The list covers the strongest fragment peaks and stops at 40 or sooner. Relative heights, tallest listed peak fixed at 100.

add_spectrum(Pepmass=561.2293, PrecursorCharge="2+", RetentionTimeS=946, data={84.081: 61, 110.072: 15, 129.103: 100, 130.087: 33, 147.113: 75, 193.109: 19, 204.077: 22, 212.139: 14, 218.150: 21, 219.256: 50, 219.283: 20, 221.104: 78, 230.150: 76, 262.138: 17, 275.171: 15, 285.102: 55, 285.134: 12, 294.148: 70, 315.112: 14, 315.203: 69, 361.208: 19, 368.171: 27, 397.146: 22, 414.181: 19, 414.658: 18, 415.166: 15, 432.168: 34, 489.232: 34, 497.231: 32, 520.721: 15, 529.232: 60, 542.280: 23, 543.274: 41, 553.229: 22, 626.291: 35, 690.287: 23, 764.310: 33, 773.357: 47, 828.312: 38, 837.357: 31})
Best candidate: M(ox)HFHGSDM(ox)K
Estimated probability: 0.99
Molecular formula: C46H68N14O15S2; Calculated mass: 1120.4430 Da; Share of listed intensity explained: 69%; Bonds covered: 5 of 8; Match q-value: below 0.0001; Precursor neutral mass: 1120.444 Da; Order taken from the database: M1-H2, G5-D7
Identified fragments:
147.113  y1
294.148  y2
553.229  y5
690.287  y6
837.357  y7
285.102  b2
432.168  b3
828.312  b7
414.658  b7^2
129.103  y1-H2O
130.087  y1-NH3
230.150  y2-CH4SO
489.232  y5-CH4SO
626.291  y6-CH4SO
773.357  y7-CH4SO
221.104  b2-CH4SO
368.171  b3-CH4SO
764.310  b7-CH4SO
529.232  prec-CH4SO^2
397.146  int(HGSD)
84.081  imm(K-NH3)
110.072  imm(H)

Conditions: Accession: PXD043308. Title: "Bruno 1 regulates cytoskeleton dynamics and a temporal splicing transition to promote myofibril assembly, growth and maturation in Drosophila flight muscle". Material from Drosophila melanogaster was analysed. Sample conditions: material: flight muscle. Proteolytic enzyme: trypsin. Data were collected with HCD fragmentation on Q Exactive HF.